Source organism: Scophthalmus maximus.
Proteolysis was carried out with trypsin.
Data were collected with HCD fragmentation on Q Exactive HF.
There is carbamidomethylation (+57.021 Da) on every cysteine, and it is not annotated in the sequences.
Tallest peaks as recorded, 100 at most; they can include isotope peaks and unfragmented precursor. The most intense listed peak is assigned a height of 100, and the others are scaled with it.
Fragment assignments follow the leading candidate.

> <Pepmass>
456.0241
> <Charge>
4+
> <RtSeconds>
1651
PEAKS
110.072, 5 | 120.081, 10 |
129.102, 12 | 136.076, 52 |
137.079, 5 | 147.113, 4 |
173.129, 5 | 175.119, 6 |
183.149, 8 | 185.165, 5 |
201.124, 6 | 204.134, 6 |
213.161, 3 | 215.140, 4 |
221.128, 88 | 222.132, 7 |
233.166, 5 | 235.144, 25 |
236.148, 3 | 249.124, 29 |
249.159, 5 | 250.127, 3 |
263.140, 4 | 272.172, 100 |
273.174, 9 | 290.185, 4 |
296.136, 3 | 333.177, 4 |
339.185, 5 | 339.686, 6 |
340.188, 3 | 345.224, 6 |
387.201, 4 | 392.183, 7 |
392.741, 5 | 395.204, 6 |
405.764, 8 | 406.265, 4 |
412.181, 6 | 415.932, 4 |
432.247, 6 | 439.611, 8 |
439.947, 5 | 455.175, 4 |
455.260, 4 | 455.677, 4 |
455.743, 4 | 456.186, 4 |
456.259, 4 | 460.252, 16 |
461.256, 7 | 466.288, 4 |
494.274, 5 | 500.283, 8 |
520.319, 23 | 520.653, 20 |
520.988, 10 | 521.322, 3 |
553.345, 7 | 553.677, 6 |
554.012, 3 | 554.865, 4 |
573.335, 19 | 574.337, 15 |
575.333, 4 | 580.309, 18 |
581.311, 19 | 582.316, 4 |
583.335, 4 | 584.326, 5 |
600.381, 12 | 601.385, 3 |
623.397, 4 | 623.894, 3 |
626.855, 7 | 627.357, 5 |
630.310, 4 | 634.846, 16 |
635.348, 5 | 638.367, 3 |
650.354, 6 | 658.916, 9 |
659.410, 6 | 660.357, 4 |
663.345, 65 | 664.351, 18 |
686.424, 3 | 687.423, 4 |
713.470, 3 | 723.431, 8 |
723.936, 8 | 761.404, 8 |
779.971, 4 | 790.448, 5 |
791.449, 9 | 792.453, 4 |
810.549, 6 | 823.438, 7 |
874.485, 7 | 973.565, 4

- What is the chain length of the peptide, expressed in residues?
  Its length is 16 residues.

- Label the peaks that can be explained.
  110.072 [immonium H], 129.102 [y(1)-H2O], 136.076 [immonium Y], 137.079 [immonium Y isotope], 147.113 [y(1)], 235.144 [a(2)], 236.148 [a(2) isotope], 263.140 [b(2)], 405.764 [y(7)++], 406.265 [y(7)++ isotope], 415.932 [y(11)+++], 439.611 [y(12)+++], 439.947 [y(12)+++ isotope], 520.319 [y(14)+++], 520.653 [y(14)+++ isotope], 520.988 [y(14)+++ 2nd isotope], 521.322 [y(14)+++ 3rd isotope], 553.345 [y(15)+++], 553.677 [y(15)+++ isotope], 554.012 [y(15)+++ 2nd isotope], 554.865 [y(10)++], 600.381 [y(5)], 601.385 [y(5) isotope], 623.397 [y(11)++], 623.894 [y(11)++ isotope], 658.916 [y(12)++], 713.470 [y(6)], 723.431 [y(13)++], 723.936 [y(13)++ isotope], 779.971 [y(14)++]

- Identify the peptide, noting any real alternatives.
  YVLEAHGLKPISLRPK
Chance of being right: 0.99
Likely interfering peptide: KPEGPAPIIDAVR (3+, m/z 454.93): 175.119 [y(1)], 345.224 [y(3)], 460.252 [y(4)], 573.335 [y(5)], 580.309 [b(6)], 686.424 [y(6)], 790.448 [b(8)]